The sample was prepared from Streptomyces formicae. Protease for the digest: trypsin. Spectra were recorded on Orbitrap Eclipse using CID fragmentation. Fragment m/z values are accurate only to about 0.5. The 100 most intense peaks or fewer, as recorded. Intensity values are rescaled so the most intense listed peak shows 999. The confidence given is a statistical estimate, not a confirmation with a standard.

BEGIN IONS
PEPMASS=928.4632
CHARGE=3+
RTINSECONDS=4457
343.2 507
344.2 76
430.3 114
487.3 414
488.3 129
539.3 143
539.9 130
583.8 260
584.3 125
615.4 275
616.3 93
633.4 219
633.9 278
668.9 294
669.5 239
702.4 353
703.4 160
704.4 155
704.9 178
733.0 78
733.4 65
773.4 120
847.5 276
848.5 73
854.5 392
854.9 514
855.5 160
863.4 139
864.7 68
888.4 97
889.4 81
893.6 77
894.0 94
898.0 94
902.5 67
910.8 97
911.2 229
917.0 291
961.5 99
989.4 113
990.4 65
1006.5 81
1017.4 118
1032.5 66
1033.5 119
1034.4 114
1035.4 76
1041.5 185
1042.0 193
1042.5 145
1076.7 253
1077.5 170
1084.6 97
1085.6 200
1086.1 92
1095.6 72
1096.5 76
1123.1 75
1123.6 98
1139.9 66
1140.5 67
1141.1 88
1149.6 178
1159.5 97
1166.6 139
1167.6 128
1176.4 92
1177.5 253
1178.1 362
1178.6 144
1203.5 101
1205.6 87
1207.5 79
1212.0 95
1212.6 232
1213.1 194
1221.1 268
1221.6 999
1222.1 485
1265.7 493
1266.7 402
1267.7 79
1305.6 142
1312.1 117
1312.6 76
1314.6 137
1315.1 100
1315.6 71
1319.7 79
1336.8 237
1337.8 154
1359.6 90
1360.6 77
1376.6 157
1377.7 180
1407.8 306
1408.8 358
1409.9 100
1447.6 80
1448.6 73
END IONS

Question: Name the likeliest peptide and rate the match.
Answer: (tmtpro)-SIDAGVTFAVAAGNESTDASQGSPAR
Confidence: 99%
Lower-ranked matches: n/a

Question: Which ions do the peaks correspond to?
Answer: 343.2: y3; 430.3: y4; 487.3: y5; 488.3: y5 13C; 615.4: y6; 616.3: y6 13C; 702.4: y7; 703.4: y7 13C; 733.0: b13++; 773.4: y8; 847.5: b6; 848.5: b6 13C; 854.9: b15++; 888.4: y9; 898.0: b16++; 989.4: y10; 990.4: y10 13C; 1032.5: b19-H2O++; 1041.5: b19++; 1095.6: b8; 1166.6: b9; 1167.6: b9 13C; 1178.1: b22++; 1205.6: y12; 1221.1: b23++; 1265.7: b10; 1266.7: b10 13C; 1305.6: b25++; 1319.7: y13; 1336.8: b11; 1337.8: b11 13C; 1359.6: y14-NH3; 1360.6: y14-NH3 13C; 1376.6: y14; 1407.8: b12; 1447.6: y15; 1448.6: y15 13C

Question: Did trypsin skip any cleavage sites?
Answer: Zero.